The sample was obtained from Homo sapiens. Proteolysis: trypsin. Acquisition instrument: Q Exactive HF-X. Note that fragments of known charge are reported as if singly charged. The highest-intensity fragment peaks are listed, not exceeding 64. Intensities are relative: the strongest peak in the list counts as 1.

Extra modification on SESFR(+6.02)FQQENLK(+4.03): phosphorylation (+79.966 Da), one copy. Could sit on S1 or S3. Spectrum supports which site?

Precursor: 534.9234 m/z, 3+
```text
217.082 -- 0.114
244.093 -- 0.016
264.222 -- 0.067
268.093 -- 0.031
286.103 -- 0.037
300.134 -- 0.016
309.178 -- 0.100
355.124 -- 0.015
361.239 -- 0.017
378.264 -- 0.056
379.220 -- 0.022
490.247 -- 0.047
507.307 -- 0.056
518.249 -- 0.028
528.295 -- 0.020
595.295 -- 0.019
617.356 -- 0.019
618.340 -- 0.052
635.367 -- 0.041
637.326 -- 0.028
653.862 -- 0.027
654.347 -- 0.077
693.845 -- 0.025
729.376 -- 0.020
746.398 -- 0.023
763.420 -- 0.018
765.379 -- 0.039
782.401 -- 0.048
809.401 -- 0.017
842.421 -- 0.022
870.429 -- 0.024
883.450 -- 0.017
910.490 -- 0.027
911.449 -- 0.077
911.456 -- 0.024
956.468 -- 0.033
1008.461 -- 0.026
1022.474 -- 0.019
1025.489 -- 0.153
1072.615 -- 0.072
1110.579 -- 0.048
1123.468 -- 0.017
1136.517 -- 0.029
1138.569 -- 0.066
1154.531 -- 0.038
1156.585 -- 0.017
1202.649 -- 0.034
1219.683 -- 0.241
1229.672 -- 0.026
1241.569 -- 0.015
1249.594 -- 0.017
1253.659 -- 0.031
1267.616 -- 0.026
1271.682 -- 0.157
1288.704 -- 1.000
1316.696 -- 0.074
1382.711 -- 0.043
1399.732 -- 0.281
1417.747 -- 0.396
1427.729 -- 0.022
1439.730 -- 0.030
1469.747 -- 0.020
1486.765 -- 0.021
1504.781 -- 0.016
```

The modification is on S3: SES(+79.97)FR(+6.02)FQQENLK(+4.03). S3 accounts for b2 at 217.082 and y10 2+ at 693.845, which S1 cannot do.

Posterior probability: 90%
Alternative assignments: S(+79.97)ESFR(+6.02)FQQENLK(+4.03) (5%)
Interpreted peaks (first sequence):
264.22 → y2
378.26 → y3
507.31 → y4
635.37 → y5
763.42 → y6
910.49 → y7
1072.62 → y8
1219.68 → y9
693.85 → y10 2+
217.08 → b2
361.24 → y3-NH3
617.36 → y5-H2O
618.34 → y5-NH3
309.18 → y5-H2O 2+
746.40 → y6-NH3
528.30 → y8-NH3 2+
1202.65 → y9-NH3
1288.70 → y10-H3PO4
1417.75 → y11-H3PO4
286.10 → b3-H3PO4
595.30 → b5-H3PO4
1241.57 → b10-H3PO4
244.09 → int(EN)